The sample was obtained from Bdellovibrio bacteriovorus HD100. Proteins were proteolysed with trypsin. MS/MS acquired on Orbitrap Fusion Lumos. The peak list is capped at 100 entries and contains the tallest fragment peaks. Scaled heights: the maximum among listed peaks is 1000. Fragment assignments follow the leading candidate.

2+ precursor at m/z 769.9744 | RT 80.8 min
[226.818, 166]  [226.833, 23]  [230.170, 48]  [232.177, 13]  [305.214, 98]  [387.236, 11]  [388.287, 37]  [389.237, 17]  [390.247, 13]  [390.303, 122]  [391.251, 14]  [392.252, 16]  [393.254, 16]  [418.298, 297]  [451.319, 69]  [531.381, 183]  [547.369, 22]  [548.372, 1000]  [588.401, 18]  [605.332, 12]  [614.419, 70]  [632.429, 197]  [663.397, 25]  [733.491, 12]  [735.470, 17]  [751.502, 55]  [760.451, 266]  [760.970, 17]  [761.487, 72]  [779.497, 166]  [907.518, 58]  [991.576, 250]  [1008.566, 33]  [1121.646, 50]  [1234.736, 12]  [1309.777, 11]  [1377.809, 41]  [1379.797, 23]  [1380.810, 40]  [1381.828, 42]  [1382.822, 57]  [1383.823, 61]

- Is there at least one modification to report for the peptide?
  Yes. The peptide carries the following: a TMTpro tag on the N-terminus and a TMTpro tag on K8.

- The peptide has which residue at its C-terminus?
  Lysine, i.e. K.

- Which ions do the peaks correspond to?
  * 451.319 = y1
* 548.372 = y2
* 663.397 = y3
* 760.451 = y4
* 907.518 = y5
* 1008.566 = y6
* 1121.646 = y7
* 418.298 = b1
* 531.381 = b2
* 632.429 = b3
* 779.497 = b4
* 991.576 = b6
* 614.419 = b3-18
* 761.487 = b4-18
* 390.303 = a1
* 751.502 = a4
* 760.970 = precursor-18^2+
* 305.214 = whole tag

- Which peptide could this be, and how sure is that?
  (+304.21)-ILTFPDPK(+304.21) (99%)

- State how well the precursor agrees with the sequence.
  Calculated m/z 769.9755 implies an error of -1.5 ppm.

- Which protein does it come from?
  Peptide deformylase (def, Q6MJL6), residues 5 to 12.